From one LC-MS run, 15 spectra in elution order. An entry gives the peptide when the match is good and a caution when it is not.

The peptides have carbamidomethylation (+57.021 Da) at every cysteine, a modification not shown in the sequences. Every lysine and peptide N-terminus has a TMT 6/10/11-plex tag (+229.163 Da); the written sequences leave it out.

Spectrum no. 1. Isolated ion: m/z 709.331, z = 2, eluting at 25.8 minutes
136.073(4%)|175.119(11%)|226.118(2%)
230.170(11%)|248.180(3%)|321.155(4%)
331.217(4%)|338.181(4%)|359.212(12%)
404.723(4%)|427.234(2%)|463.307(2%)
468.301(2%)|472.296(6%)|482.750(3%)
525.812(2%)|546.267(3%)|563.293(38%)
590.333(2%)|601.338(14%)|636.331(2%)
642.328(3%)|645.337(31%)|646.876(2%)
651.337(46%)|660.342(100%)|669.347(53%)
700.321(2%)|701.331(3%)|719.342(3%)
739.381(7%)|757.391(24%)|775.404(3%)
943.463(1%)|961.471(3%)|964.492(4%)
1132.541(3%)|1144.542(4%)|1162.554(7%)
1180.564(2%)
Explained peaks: imm. Y at 136.073, y1+ at 175.119, int(PQ) at 226.118, intact tag at 230.170, y2-NH3+ at 321.155, a1+ at 331.217, y2+ at 338.181, b1+ at 359.212, b2+ at 472.296, y4-NH3+ at 546.267, y4+ at 563.293, b3+ at 601.338, prec-H3PO4++ at 660.342, prec-H2O++ at 700.321, y6-H3PO4+ at 719.342, b5-H3PO4+ at 757.391, y8-H3PO4+ at 961.471
Candidate sequences:
1) EIESS[Phospho]PQYR (confidence 0.85)
2) EIES[Phospho]SPQYR (confidence 0.10)
Positional isomers that this scan does not fully resolve.
Chemical formula: C55[13C]4H94N14[15N]O23P
Matched intensity: 56%
Organism: Homo sapiens

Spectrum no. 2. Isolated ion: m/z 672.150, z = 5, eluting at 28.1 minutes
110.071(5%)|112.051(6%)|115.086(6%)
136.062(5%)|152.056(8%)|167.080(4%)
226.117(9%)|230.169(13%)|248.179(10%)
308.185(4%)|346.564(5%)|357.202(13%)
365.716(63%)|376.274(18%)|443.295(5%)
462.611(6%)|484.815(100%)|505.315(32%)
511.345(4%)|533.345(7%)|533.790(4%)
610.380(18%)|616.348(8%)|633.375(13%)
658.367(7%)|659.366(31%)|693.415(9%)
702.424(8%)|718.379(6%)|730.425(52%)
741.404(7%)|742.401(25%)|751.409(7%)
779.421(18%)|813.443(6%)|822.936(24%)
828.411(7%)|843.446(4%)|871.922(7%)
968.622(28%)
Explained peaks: int(PQ) at 226.117, intact tag at 230.169, y3-H2O++ at 308.185, y4-NH3++ at 357.202, y4++ at 365.716, y1+ at 376.274, b4++ at 443.295, b5-H3PO4++ at 484.815, y2+ at 505.315, b6-H3PO4++ at 533.345, b8-H3PO4++ at 610.380, y3-NH3+ at 616.348, y3+ at 633.375, b8++ at 659.366, b10-H3PO4++ at 702.424, y4+ at 730.425, b10-H2O++ at 742.401, b10++ at 751.409, y10-H3PO4++ at 779.421, y11-H3PO4++ at 822.936, y10++ at 828.411, y11++ at 871.922, b5-H3PO4+ at 968.622
Candidate sequences:
1) VKAQT[Phospho]PPGPSLSGSKS[Phospho]PCPQEK (confidence 0.70)
2) VKAQT[Phospho]PPGPSLSGS[Phospho]KSPCPQEK (confidence 0.25)
Positional isomers that this scan does not fully resolve.
Organism: Homo sapiens

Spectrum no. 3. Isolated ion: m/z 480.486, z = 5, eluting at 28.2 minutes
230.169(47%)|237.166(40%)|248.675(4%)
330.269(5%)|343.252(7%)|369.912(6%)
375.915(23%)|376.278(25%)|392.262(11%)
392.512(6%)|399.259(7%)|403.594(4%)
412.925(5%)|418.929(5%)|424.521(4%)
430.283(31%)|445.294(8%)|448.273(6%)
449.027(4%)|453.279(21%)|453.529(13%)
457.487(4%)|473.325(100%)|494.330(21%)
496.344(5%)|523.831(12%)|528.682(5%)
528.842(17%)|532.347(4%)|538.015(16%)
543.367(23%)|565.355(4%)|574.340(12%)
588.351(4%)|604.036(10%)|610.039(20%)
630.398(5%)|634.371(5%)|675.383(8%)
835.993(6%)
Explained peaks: intact tag at 230.169, y2++ at 237.166, b1+ at 343.252, b2+ at 430.283, int(SK) at 445.294, y2+ at 473.325, b5++ at 494.330, y5++ at 523.831, b6-H3PO4++ at 528.842, b3+ at 543.367, y6-H2O++ at 565.355, int(KTD) at 574.340, y3+ at 588.351, b4+ at 630.398, int(TKTD) at 675.383
Candidate sequences:
1) ISLSKS[Phospho]PTKTDPK (confidence 0.90)
2) ISLSKSPT[Phospho]KTDPK (confidence 0.05)
Positional isomers that this scan does not fully resolve.
Chemical formula: C93[13C]16H189N20[15N]4O32P
Matched intensity: 60%
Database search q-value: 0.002
Organism: Homo sapiens

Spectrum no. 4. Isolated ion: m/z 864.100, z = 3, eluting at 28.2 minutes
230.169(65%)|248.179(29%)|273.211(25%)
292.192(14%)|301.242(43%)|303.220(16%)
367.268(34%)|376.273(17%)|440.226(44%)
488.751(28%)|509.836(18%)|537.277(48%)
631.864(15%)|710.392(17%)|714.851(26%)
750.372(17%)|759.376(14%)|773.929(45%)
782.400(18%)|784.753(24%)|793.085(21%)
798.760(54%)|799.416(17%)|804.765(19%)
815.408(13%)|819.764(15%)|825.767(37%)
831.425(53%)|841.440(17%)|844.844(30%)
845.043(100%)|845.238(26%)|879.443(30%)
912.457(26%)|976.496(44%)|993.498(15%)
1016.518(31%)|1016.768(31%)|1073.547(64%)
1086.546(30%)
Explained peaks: intact tag at 230.169, a1+ at 303.220, y8++ at 440.226, y9++ at 488.751, y10++ at 537.277, b12-H3PO4++ at 710.392, b11-H2O++ at 714.851, b12-H2O++ at 750.372, b12++ at 759.376, y8+ at 879.443, y9+ at 976.496, b6+ at 993.498, y10+ at 1073.547
Candidate sequences:
1) TRS[Phospho]EPLPPSATAPPPPGPMQPR (confidence 0.35)
2) TRSEPLPPS[Phospho]ATAPPPPGPMQPR (confidence 0.10)
3) T[Phospho]RSEPLPPSATAPPPPGPMQPR (confidence 0.10)
Positional isomers that this scan does not fully resolve.

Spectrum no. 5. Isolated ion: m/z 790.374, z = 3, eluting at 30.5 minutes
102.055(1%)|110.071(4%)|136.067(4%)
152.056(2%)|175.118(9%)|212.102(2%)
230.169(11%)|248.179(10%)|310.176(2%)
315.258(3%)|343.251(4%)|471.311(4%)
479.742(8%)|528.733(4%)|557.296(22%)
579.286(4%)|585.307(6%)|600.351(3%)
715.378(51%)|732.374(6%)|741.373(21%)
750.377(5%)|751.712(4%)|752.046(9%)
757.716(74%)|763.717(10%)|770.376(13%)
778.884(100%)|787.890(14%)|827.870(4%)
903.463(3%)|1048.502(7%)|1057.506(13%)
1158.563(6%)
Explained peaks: imm. E at 102.055, y1+ at 175.118, int(PN) at 212.102, intact tag at 230.169, a1+ at 315.258, b1+ at 343.251, b2+ at 471.311, y9++ at 557.296, y5+ at 585.307, b3+ at 600.351, b4+ at 715.378, y6+ at 732.374, prec-H3PO4+++ at 757.716, y13-H3PO4++ at 778.884, y13++ at 827.870, b8-H3PO4+ at 1158.563
Candidate sequences:
1) LQEDPNYS[Phospho]PQRFPNAQR (confidence 0.99)
Chemical formula: C97[13C]4H155N29[15N]O34P
Matched intensity: 69%
Organism: Homo sapiens

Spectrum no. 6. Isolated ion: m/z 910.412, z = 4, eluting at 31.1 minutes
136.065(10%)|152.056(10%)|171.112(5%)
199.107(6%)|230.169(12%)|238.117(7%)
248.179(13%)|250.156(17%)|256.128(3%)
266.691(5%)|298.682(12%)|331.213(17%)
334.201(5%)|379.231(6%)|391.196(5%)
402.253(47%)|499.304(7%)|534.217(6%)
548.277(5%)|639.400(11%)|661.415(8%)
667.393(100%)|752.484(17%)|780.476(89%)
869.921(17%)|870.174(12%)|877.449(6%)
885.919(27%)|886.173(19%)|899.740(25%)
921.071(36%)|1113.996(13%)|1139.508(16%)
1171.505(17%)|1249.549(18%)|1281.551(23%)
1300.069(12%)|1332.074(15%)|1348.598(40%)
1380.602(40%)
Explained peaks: intact tag at 230.169, int(PTG-H2O) at 238.117, int(PTG) at 256.128, y2++ at 266.691, b1+ at 331.213, int(PPAL) at 379.231, b2+ at 402.253, b3+ at 499.304, int(PTGYD) at 534.217, a5+ at 639.400, y3+ at 661.415, b5+ at 667.393, a6+ at 752.484, b6+ at 780.476, prec-H3PO4++++ at 885.919, prec-H3PO4++++ isotope at 886.173
Candidate sequences:
1) TAPPALPTGYDSEEEEESRPM[Oxidation]S[Phospho]YDEKR (confidence 0.25)
2) TAPPALPTGYDS[Phospho]EEEEESRPM[Oxidation]SYDEKR (confidence 0.20)
3) TAPPALPTGYDSEEEEES[Phospho]RPM[Oxidation]SYDEKR (confidence 0.20)
4) TAPPALPT[Phospho]GYDSEEEEESRPM[Oxidation]SYDEKR (confidence 0.15)
Positional isomers that this scan does not fully resolve.

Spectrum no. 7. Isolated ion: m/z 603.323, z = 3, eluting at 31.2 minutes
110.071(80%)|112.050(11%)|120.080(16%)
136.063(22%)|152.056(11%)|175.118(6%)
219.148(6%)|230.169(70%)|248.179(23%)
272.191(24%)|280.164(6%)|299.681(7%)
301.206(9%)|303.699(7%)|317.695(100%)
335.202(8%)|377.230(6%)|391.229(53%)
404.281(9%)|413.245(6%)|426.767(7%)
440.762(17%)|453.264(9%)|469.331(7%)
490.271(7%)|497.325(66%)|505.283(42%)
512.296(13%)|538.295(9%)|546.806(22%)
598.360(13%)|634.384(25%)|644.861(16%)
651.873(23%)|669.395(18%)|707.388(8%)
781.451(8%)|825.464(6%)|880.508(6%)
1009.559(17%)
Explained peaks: imm. F at 120.080, y1+ at 175.118, intact tag at 230.169, y4-NH3+ at 505.283, b4+ at 634.384, b5+ at 781.451, b7+ at 1009.559
Candidate sequences:
1) VFGTFDLNYFSLR (confidence 0.70)
2) NEREAPGTPRAPGAR (confidence 0.05)
More than one peptide fits the precursor and some of the fragments.

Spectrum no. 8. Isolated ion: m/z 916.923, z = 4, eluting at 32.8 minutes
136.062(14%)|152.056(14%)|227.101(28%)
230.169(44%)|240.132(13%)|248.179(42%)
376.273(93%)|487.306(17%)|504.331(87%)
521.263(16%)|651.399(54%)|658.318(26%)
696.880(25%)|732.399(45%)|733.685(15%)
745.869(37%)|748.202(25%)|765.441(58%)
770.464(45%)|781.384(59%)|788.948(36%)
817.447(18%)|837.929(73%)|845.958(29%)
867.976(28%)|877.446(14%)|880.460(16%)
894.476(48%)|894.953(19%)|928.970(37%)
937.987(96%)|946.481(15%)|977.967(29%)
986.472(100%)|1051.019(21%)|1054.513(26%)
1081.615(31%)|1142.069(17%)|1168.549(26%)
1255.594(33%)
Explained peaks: int(PE) at 227.101, intact tag at 230.169, y1+ at 376.273, y2-NH3+ at 487.306, y2+ at 504.331, b9+++ at 521.263, y3+ at 651.399, b8-H3PO4++ at 696.880, b9-H3PO4++ at 732.399, b8++ at 745.869, y4+ at 765.441, b9++ at 781.384, b10-H3PO4++ at 788.948, b10++ at 837.929, b11-H3PO4++ at 845.958, y5+ at 894.476, b11++ at 894.953, y6+ at 1054.513, y7+ at 1168.549, y8+ at 1255.594
Candidate sequences:
1) KNS[Phospho]VHEQEAINS[Phospho]DPELSNCENFQK (confidence 0.75)
2) KNS[Phospho]VHEQEAINSDPELS[Phospho]NCENFQK (confidence 0.25)
Positional isomers that this scan does not fully resolve.
Organism: Homo sapiens

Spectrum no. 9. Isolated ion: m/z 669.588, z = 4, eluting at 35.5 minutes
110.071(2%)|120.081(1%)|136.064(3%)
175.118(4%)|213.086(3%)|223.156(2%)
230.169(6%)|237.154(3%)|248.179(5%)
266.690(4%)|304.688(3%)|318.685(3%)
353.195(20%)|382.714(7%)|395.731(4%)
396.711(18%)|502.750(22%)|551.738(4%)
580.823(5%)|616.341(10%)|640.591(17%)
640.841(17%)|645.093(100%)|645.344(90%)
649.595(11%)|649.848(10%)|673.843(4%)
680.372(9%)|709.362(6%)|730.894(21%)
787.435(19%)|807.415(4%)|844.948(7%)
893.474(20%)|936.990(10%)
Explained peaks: y1+ at 175.118, int(PD) at 213.086, intact tag at 230.169, b2++ at 237.154, y2++ at 266.690, b3++ at 318.685, b4-H3PO4++ at 353.195, y4++ at 395.731, b5-H3PO4++ at 396.711, b7-H3PO4++ at 502.750, b7++ at 551.738, y7++ at 580.823, y8++ at 616.341, prec-H3PO4++++ at 645.093, prec-H3PO4++++ isotope at 645.344, b10-H3PO4++ at 673.843, y9++ at 680.372, b11-H3PO4++ at 709.362, y10++ at 730.894, y11++ at 787.435, y12++ at 844.948, y13++ at 893.474, y14++ at 936.990
Candidate sequences:
1) RSYS[Phospho]SPDITQAIQEEEKR (confidence 0.80)
2) RSYSS[Phospho]PDITQAIQEEEKR (confidence 0.15)
Positional isomers that this scan does not fully resolve.
Organism: Homo sapiens

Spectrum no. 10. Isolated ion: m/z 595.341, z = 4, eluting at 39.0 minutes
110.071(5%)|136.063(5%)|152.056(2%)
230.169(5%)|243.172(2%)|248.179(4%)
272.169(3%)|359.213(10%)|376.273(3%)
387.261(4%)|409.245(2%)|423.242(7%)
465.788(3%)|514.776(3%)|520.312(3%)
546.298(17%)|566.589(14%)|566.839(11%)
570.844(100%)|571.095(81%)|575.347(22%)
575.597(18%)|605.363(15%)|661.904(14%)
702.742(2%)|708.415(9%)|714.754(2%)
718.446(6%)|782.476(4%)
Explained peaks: imm. H at 110.071, intact tag at 230.169, b2++ at 243.172, b4-H3PO4++ at 359.213, y1+ at 376.273, y4++ at 387.261, b5-H3PO4++ at 423.242, y6++ at 520.312, prec-H3PO4++++ at 570.844, prec-H3PO4++++ isotope at 571.095, y8++ at 605.363, y9++ at 661.904, y10++ at 718.446, y11++ at 782.476
Candidate sequences:
1) VRYS[Phospho]QLLGLHEQLRK (confidence 0.99)
Chemical formula: C98[13C]8H179N28[15N]2O29P
Matched intensity: 69%
Organism: Homo sapiens

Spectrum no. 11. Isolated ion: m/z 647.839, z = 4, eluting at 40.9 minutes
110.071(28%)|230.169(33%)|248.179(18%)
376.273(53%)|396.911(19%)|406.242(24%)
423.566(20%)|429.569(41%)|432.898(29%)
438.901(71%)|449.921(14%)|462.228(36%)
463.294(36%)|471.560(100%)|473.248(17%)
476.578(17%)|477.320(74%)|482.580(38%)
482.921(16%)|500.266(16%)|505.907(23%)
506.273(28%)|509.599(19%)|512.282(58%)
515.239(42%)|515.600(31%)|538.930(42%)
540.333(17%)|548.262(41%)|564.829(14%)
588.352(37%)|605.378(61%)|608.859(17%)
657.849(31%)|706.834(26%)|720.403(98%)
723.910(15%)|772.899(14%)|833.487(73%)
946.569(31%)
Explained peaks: imm. H at 110.071, intact tag at 230.169, y1+ at 376.273, b8+++ at 471.560, y2+ at 477.320, b5-H3PO4++ at 512.282, b9+++ at 515.239, b10+++ at 548.262, y3-NH3+ at 588.352, y3+ at 605.378, b8-H3PO4++ at 657.849, b8++ at 706.834, y4+ at 720.403, b10-H3PO4++ at 772.899, y5+ at 833.487, y6+ at 946.569
Candidate sequences:
1) IS[Phospho]SKS[Phospho]PGHMVILDQTK (confidence 0.55)
2) ISS[Phospho]KS[Phospho]PGHMVILDQTK (confidence 0.40)
3) IS[Phospho]S[Phospho]KSPGHMVILDQTK (confidence 0.05)
Positional isomers that this scan does not fully resolve.
Organism: Homo sapiens

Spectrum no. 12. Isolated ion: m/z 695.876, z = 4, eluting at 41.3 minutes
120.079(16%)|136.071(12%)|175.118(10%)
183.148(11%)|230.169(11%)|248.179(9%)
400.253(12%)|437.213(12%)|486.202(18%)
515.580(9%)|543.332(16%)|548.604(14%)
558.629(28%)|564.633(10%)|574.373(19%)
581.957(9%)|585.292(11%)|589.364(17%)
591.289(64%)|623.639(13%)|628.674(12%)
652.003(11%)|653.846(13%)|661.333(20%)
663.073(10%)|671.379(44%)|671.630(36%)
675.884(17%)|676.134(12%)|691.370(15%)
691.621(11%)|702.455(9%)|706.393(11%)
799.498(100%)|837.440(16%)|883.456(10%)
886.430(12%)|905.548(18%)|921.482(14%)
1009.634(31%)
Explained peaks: y1+ at 175.118, intact tag at 230.169, y7++ at 400.253, b6-H3PO4++ at 437.213, b6++ at 486.202, b9+++ at 515.580, b10+++ at 548.604, y5+ at 589.364, b11+++ at 591.289, b12+++ at 623.639, b13+++ at 661.333, prec-H2O++++ at 691.370, prec-NH3++++ at 691.621, y7+ at 799.498, b11-H3PO4++ at 837.440, b11++ at 886.430, y14++ at 905.548, y9+ at 1009.634
Candidate sequences:
1) S[Phospho]RSESDSEKVQPLPISTIIR (confidence 0.45)
2) SRS[Phospho]ESDSEKVQPLPISTIIR (confidence 0.30)
3) SRSES[Phospho]DSEKVQPLPISTIIR (confidence 0.20)
Positional isomers that this scan does not fully resolve.
Organism: Homo sapiens

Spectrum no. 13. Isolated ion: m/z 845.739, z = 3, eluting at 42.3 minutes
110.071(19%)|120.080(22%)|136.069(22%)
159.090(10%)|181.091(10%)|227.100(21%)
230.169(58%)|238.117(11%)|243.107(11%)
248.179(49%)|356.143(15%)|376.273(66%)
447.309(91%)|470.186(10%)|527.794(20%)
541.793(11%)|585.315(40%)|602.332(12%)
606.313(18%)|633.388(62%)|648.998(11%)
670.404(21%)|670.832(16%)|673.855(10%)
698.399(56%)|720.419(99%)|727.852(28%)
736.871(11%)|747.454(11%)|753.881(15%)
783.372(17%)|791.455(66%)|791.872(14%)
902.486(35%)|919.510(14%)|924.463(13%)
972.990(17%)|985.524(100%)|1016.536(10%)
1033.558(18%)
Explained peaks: imm. F at 120.080, imm. W at 159.090, int(PE) at 227.100, intact tag at 230.169, int(NQ) at 243.107, int(PEE) at 356.143, y1+ at 376.273, y2+ at 447.309, int(PEEN) at 470.186, b4-CH4SO+ at 585.315, y3+ at 633.388, b5-CH4SO+ at 698.399, y4+ at 720.419, y5+ at 791.455, y6-NH3+ at 902.486, y6+ at 919.510, y7-NH3+ at 1016.536, y7+ at 1033.558
Candidate sequences:
1) M[Oxidation]ASNIFGT[Phospho]PEENQASWAK (confidence 0.65)
2) M[Oxidation]AS[Phospho]NIFGTPEENQASWAK (confidence 0.25)
Positional isomers that this scan does not fully resolve.
Organism: Homo sapiens

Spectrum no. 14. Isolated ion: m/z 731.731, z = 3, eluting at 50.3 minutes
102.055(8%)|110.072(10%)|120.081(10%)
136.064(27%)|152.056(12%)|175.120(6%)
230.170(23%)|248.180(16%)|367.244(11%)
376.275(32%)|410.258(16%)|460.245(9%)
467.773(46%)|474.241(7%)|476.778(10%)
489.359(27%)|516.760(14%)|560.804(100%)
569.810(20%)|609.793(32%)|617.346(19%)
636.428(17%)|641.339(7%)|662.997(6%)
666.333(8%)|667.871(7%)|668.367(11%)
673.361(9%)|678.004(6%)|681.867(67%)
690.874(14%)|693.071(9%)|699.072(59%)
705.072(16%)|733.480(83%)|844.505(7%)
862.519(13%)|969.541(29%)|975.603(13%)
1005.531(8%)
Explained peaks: imm. E at 102.055, imm. F at 120.081, intact tag at 230.170, y4++ at 367.244, y1+ at 376.275, b3-H3PO4++ at 410.258, b4-H3PO4++ at 467.773, y2+ at 489.359, b4++ at 516.760, b6-H3PO4++ at 560.804, b6++ at 609.793, b7-H3PO4++ at 617.346, y3+ at 636.428, b7++ at 666.333, y10-H3PO4++ at 673.361, b8-H3PO4++ at 681.867, prec-H3PO4+++ at 699.072, y4+ at 733.480, y5-H2O+ at 844.505, y5+ at 862.519, y6+ at 975.603
Candidate sequences:
1) KYS[Phospho]DADIEPFLK (confidence 0.99)
Chemical formula: C90[13C]12H161N17[15N]3O30P
Matched intensity: 73%
Organism: Homo sapiens

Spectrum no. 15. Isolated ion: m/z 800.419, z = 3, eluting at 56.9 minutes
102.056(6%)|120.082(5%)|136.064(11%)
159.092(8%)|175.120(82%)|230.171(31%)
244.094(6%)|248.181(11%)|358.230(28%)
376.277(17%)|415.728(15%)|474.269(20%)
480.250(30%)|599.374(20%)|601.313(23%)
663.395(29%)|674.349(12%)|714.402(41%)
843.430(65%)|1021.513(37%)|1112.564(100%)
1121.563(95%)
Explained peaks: imm. E at 102.056, y1+ at 175.120, intact tag at 230.171, int(QD) at 244.094, b1+ at 358.230, y7++ at 415.728, y4+ at 474.269, y8++ at 480.250, b3+ at 599.374, y10++ at 601.313, y6+ at 674.349, b4+ at 714.402, y14++ at 843.430, y17++ at 1021.513
Candidate sequences:
1) QIQDQLNELEERAEALDR (confidence 0.99)
Chemical formula: C97[13C]4H168N29[15N]O37
Matched intensity: 60%
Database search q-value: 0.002
Organism: Homo sapiens

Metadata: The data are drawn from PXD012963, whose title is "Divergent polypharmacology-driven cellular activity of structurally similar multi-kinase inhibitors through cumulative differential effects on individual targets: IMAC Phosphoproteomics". Sample from Homo sapiens. The study compares two structurally related multi-kinase inhibitors, foretinib and cabozantinib, in lung cancer cells to explain their different anticancer activity. This dataset holds IMAC phosphoproteomics of H1155 cells treated with either drug or DMSO in duplicate, with all six samples combined in one TMT 6-plex pool and split into fractions. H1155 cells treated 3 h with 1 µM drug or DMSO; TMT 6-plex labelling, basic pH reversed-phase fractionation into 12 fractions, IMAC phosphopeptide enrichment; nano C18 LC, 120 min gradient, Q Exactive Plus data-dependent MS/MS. Recorded for this sample: strain: NCI-H1155; material: cells; health: lung cancer cell line; dose: 1 µM; time: 3 h; extract: IMAC phosphopeptide enrichment; tmt channels: DMSO vehicle, foretinib, cabozantinib (duplicates each). Enzyme used for proteolysis: trypsin.